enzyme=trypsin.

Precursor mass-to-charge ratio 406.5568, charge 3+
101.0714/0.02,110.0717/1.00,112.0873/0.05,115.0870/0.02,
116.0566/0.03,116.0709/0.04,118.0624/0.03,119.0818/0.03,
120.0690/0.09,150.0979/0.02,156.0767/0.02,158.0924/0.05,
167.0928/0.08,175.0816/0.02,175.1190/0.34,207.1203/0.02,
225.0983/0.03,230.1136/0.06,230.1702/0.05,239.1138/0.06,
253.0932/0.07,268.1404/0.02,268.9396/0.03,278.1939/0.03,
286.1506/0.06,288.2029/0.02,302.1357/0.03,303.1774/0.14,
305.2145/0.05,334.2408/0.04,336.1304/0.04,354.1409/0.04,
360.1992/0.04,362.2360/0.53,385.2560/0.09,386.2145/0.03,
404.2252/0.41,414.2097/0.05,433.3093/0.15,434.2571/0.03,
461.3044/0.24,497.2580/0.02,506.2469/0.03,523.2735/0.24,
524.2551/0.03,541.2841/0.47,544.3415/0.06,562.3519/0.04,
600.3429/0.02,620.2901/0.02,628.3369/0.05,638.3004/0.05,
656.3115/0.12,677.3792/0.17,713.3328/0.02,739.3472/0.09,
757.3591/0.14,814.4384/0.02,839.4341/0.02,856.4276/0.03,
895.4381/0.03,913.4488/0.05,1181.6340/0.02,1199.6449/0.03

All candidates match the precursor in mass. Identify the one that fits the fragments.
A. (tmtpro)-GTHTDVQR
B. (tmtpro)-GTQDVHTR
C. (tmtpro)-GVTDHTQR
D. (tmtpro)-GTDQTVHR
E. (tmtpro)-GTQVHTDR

Option C. In terms of matched b and y ions, the counts are 5 for A, 4 for B, 12 for C, 3 for D and 3 for E.

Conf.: very high
Peak identities:
| m/z | ion |
|---|---|
| 175.1190 | y1 |
| 303.1774 | y2 |
| 404.2252 | y3 |
| 541.2841 | y4 |
| 656.3115 | y5 |
| 757.3591 | y6 |
| 856.4276 | y7 |
| 362.2360 | b1 |
| 461.3044 | b2 |
| 562.3519 | b3 |
| 677.3792 | b4 |
| 814.4384 | b5 |
| 158.0924 | y1-NH3 |
| 286.1506 | y2-NH3 |
| 386.2145 | y3-H2O |
| 523.2735 | y4-H2O |
| 524.2551 | y4-NH3 |
| 638.3004 | y5-H2O |
| 739.3472 | y6-H2O |
| 544.3415 | b3-H2O |
| 334.2408 | a1 |
| 433.3093 | a2 |
| 225.0983 | int. DH-CO |
| 230.1136 | int. TQ |
| 239.1138 | int. HT |
| 253.0932 | int. DH |
| 336.1304 | int. TDH-H2O |
| 354.1409 | int. TDH |
| 101.0714 | Imm-Q |
| 110.0717 | Imm-H |
| 112.0873 | Imm-R-NH3 |
| 305.2145 | cleaved tag |